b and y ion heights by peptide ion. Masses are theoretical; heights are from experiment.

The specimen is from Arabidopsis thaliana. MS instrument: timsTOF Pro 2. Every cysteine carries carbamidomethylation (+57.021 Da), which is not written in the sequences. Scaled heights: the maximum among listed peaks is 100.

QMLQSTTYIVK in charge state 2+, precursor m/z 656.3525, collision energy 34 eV
260.11(70) (b2)
359.27(93) (y3)
623.38(11) (y5)
724.42(65) (y6)
811.46(93) (y7)
939.51(100) (y8)
1052.60(49) (y9)

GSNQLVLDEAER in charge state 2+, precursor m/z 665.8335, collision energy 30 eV
259.10(9) (b3)
304.16(44) (y2)
387.16(32) (b4)
500.25(29) (b5)
504.24(53) (y4)
599.31(62) (b6)
619.27(88) (y5)
712.40(55) (b7)
732.35(79) (y6)
827.43(34) (b8)
831.42(63) (y7)
944.50(100) (y8)
1027.51(32) (b10)
1072.56(37) (y9)
1156.55(46) (b11)

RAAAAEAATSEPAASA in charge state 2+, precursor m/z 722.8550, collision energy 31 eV
416.21(100) (y5)
570.30(43) (b6)
641.34(51) (b7)
712.37(61) (b8)
733.34(71) (y8)
813.42(94) (b9)
900.45(37) (b10)
1004.45(26) (y11)
1029.50(89) (b11)
1197.59(79) (b13)
1268.62(46) (b14)